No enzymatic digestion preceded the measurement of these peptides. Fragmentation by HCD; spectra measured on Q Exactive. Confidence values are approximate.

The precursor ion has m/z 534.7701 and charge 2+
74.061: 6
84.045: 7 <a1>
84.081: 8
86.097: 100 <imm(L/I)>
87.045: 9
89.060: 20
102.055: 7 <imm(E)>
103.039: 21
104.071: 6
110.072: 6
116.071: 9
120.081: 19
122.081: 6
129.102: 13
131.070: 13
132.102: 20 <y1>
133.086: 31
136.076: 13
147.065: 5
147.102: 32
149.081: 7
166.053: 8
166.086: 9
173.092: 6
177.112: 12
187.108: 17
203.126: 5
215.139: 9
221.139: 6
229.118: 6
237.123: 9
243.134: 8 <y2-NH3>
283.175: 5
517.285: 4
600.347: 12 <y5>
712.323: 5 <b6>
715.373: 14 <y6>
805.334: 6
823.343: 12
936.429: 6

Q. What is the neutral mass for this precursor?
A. The expression (m/z − 1.00728) × 2 evaluates to 1067.526 Da.

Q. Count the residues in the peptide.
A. A total of 9 residues.

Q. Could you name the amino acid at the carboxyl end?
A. Leucine or isoleucine [L/I].

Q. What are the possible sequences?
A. {"(pyro)-QELDSRPQL": "99%"}